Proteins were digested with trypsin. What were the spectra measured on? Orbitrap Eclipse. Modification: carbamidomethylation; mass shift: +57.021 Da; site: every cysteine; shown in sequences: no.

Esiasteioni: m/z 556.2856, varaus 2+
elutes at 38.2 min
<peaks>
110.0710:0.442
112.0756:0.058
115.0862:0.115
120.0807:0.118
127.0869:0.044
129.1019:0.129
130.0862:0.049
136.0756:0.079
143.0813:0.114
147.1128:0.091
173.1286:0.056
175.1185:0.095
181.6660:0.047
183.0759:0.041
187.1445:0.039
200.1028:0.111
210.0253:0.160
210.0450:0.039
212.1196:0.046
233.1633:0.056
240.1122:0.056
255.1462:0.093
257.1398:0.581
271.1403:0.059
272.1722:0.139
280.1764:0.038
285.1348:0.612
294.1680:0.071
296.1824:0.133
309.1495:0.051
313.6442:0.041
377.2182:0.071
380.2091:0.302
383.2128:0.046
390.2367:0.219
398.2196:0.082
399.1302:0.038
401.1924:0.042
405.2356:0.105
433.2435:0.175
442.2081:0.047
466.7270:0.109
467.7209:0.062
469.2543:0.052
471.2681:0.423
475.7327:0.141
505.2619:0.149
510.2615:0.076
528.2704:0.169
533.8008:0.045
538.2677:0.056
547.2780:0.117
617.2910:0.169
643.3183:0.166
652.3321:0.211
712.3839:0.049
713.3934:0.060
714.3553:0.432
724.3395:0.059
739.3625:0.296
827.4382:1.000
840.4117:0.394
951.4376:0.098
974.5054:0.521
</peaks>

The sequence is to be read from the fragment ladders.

Converting the precursor at m/z 556.2856 (2+) to neutral mass gives 1110.557 Da.

y series from the C-terminal end, starting value H2O + H+ (19.018):
y1 175.1185: +156.1007 = R
y2 272.1722: +97.0537 = P
y4 471.2681: +199.0959 = perhaps A + Q (order unknown)
y6 643.3183: +172.0502 = perhaps D + G (order unknown)
y7 714.3553: +71.0370 = A
y8 827.4382: +113.0829 = L/I
y9 974.5054: +147.0672 = F
Subtract the last y ion from the whole peptide (MH+): 137.06 = H

b series (read from the N-terminus; start 1.007, a proton):
b2 285.1348: +284.1275 = perhaps F + H (order unknown)
b3 398.2196: +113.0848 = L/I
b4 469.2543: +71.0347 = A

Sequence with mass gaps: HFLA<gap 172.0502><gap 199.0959>PR. Read L as L or I.

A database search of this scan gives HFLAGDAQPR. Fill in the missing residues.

GD weighs 172.048, for the gap of 172.0502.
AQ weighs 199.096, for the gap of 199.0959.
Peptide mass: 1110.557 Da (calculated).

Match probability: 99%
Marked peaks: 110.0710 imm. H, 120.0807 imm. F, 175.1185 y1, 200.1028 internal-AQ, 255.1462 y2-NH3, 257.1398 a2, 272.1722 y2, 285.1348 b2, 380.2091 b3-H2O, 398.2196 b3, 469.2543 b4, 471.2681 y4, 547.2780 precursor-H2O^2, 643.3183 y6, 714.3553 y7, 827.4382 y8, 974.5054 y9
Likely interfering peptide: AAQTSFDSGVK/2 at m/z 555.77, with 143.0813 b2, 147.1128 y1, 271.1403 b3, 390.2367 y4, 505.2619 y5, 652.3321 y6, 739.3625 y7, 840.4117 y8